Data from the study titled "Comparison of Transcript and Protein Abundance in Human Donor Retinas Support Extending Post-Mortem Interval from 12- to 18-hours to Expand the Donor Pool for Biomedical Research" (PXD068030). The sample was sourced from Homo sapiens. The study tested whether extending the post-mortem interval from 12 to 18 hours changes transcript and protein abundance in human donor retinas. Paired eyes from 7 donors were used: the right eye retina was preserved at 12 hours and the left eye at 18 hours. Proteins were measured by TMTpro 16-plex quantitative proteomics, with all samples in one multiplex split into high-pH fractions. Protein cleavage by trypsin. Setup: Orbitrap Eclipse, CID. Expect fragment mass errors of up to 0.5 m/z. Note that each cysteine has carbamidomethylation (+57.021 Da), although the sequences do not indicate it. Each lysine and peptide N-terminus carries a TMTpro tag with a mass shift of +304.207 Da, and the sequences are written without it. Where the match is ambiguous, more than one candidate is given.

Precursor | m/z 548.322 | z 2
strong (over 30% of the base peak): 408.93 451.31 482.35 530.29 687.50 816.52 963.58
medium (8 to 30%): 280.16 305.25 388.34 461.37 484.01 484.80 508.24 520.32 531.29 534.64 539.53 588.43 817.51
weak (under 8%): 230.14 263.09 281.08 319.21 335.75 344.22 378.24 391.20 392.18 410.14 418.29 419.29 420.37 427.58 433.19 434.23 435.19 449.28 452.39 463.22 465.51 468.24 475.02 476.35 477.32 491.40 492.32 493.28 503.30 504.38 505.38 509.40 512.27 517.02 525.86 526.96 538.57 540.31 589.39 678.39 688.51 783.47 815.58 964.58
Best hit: LGLVEFN (almost certain)
Modified residues: only the fixed ones
Theoretical neutral mass: 1094.6297 Da
Bonds covered: 5 of 6
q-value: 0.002
Protein: Calpain-1 catalytic subunit (CAPN1, P07384)
Observed mass: 1094.629 Da
Order taken from the database: G2-L3
Peak annotations: b5 at 816.52, b4 at 687.50, b6 at 963.58, p-18(2+) at 539.53, y2 at 280.16, b5 isotope at 817.51, b3 at 588.43, y4 at 508.24, b6 isotope at 964.58, y3-18 at 391.20, b1 at 418.29, b4 isotope at 688.51, y2-17 at 263.09, y6 at 678.39, y4 isotope at 509.40, b3 isotope at 589.39